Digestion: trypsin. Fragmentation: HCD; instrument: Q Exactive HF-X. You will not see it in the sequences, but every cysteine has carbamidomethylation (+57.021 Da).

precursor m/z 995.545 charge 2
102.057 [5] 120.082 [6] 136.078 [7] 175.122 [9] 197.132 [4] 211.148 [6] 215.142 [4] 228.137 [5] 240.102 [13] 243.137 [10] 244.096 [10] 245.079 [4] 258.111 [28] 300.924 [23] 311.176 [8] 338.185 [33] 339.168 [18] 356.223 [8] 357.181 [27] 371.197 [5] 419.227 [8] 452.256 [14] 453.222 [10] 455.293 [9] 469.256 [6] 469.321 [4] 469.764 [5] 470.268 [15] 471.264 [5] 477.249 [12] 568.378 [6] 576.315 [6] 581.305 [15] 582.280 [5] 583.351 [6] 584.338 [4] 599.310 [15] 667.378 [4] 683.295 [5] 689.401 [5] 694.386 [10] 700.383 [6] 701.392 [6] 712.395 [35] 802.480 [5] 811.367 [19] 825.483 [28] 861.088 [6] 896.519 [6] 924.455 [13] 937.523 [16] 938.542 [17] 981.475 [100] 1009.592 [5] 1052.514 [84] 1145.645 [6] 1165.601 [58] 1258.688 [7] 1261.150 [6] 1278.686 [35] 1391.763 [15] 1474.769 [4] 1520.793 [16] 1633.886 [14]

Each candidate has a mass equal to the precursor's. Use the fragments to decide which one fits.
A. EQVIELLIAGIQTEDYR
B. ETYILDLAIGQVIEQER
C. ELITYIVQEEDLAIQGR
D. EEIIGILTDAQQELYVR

The answer is EQVIELLIAGIQTEDYR, option A. Totals of matched b and y ions: 19 for A, 1 for B, 3 for C and 1 for D.

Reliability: very strong
Peak labels:
m/z 175.122: y1
m/z 338.185: y2
m/z 453.222: y3
m/z 683.295: y5
m/z 811.367: y6
m/z 924.455: y7
m/z 981.475: y8
m/z 1052.514: y9
m/z 1165.601: y10
m/z 1278.686: y11
m/z 1391.763: y12
m/z 1520.793: y13
m/z 1633.886: y14
m/z 258.111: b2
m/z 357.181: b3
m/z 470.268: b4
m/z 599.310: b5
m/z 712.395: b6
m/z 825.483: b7
m/z 1009.592: b9
m/z 240.102: b2-H2O
m/z 339.168: b3-H2O
m/z 452.256: b4-H2O
m/z 581.305: b5-H2O
m/z 582.280: b5-NH3
m/z 694.386: b6-H2O
m/z 102.057: a1
m/z 215.142: int(IE-CO)
m/z 228.137: int(QV)
m/z 243.137: int(IE)
m/z 245.079: int(ED)
m/z 356.223: int(IEL)
m/z 455.293: int(VIEL)
m/z 136.078: imm Y